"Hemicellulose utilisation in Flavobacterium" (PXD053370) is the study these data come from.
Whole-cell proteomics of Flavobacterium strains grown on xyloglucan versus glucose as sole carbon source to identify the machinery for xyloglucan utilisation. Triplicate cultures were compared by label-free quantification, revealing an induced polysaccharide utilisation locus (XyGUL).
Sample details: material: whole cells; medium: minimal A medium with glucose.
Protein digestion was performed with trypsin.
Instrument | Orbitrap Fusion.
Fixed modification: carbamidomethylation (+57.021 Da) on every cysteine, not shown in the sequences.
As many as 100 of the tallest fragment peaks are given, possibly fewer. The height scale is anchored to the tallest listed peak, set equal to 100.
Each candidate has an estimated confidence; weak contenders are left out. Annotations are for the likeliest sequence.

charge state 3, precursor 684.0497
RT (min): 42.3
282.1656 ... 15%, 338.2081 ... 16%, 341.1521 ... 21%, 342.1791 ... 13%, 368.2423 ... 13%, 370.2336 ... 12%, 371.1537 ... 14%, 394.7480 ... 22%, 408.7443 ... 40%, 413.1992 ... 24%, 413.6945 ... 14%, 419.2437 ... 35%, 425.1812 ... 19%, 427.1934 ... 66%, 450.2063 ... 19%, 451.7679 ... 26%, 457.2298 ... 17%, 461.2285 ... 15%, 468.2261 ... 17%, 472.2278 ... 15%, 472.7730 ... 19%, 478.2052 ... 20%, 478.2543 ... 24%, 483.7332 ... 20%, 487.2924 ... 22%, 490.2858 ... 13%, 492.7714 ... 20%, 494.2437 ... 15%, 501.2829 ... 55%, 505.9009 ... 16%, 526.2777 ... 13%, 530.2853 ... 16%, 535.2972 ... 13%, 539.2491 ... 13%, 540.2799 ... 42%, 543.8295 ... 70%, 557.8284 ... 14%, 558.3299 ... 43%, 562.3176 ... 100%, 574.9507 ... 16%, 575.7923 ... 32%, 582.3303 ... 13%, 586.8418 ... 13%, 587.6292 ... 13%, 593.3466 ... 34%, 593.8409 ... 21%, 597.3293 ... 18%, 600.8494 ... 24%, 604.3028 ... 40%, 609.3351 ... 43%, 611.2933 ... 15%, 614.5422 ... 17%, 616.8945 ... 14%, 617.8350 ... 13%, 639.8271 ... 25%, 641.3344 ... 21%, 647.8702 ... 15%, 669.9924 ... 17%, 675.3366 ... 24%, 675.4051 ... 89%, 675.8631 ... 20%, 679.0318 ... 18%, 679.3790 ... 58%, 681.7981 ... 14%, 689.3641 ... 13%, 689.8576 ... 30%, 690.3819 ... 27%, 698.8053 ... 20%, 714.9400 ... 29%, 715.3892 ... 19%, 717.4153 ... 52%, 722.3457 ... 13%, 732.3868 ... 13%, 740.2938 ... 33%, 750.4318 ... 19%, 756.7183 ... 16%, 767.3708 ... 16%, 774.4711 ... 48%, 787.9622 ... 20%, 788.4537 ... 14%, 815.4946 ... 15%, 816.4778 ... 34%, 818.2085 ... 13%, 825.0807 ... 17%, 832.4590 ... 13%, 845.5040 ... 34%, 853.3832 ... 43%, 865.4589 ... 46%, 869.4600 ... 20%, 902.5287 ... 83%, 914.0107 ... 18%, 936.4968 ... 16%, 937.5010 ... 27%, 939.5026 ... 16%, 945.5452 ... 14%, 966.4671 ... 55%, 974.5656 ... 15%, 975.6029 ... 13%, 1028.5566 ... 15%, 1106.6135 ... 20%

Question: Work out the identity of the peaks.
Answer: 419.24: y3 | 750.43: y6 | 865.46: y7 | 936.50: y8 | 1106.61: y10 | 617.84: y11^2+ | 490.29: b4 | 717.42: b7 | 816.48: b8 | 408.74: b8^2+ | 472.77: b9^2+ | 501.28: b10^2+ | 557.83: b11^2+ | 593.35: b12^2+ | 530.29: b5-17 | 492.77: b10-17^2+

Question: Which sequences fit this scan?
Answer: HRPVGLGVQGLADAFIMLR
Probability: 99%

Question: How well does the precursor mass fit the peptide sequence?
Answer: The deviation from the calculated m/z of 684.0508 is -1.6 ppm.